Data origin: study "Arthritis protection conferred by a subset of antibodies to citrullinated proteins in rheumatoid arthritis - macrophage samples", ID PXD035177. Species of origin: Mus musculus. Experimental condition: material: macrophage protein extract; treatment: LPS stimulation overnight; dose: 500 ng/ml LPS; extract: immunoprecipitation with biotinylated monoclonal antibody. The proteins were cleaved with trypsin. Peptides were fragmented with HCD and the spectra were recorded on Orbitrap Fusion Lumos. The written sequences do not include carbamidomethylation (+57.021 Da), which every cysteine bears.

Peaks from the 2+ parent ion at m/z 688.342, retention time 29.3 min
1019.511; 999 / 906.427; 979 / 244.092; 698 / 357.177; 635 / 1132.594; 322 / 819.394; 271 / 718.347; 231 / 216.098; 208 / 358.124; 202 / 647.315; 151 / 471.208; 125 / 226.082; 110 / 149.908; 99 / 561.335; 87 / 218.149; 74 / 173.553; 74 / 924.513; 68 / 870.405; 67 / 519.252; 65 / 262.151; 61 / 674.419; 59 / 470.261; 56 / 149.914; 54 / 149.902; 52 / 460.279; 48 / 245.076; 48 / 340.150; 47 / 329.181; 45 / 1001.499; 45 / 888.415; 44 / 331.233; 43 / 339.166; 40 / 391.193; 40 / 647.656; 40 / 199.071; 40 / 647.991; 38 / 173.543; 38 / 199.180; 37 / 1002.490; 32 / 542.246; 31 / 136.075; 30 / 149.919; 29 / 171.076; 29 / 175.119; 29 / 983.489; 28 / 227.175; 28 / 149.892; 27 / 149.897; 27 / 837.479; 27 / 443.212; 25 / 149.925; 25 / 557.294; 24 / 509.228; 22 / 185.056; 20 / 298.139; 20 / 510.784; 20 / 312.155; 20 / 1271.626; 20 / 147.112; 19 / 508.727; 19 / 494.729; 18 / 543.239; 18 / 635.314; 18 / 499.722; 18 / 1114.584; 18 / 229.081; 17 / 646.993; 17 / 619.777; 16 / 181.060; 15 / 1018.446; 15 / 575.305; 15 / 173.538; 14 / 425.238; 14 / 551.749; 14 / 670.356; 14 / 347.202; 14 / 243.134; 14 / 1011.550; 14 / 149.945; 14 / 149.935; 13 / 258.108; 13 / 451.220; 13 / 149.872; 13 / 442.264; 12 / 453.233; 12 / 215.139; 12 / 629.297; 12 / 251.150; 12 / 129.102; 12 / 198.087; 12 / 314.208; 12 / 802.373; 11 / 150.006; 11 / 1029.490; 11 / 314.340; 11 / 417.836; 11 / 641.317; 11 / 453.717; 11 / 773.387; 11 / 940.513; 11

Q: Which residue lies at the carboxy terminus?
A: Residue: arginine (R).

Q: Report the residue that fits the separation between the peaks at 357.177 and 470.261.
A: The difference is 113.084, which corresponds to leucine or isoleucine (L/I), residue mass 113.084.

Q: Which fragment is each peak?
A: 175.119 is y1+ +R; 262.151 is y2+ +S; 391.193 is y3+ +E; 519.252 is y4+ +Q; 647.315 is y5+ +Q; 718.347 is y6+ +A; 819.394 is y7+ +T; 906.427 is y8+ +S; 453.717 is y8++; 1019.511 is y9+ +L; 1132.594 is y10+ +I; 244.092 is b2+ +NE; 357.177 is b3+ +I; 470.261 is b4+ +L; 557.294 is b5+ +S; 629.297 is y5-H2O+; 802.373 is y7-NH3+; 888.415 is y8-H2O+; 1001.499 is y9-H2O+; 1002.490 is y9-NH3+; 1114.584 is y10-H2O+; 226.082 is b2-H2O+; 339.166 is b3-H2O+; 340.150 is b3-NH3+; 453.233 is b4-NH3+; 641.317 is b6-NH3+; 216.098 is a2+; 329.181 is a3+; 442.264 is a4+; 199.180 is IL-CO internal; 215.139 is EI-CO internal; 227.175 is IL internal; 243.134 is EI internal; 258.108 is QE internal; 314.208 is ILS internal

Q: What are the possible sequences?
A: NEILSTAQQESR
Assignment confidence: 99%

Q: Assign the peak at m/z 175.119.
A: m/z 175.119 is due to y1+, that is, the last residue (R), charge 1+.

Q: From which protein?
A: Interferon-induced very large GTPase 1 (Gvin1, Q80SU7), residues 1701 to 1712.

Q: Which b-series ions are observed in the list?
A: b2, b3, b4 and b5.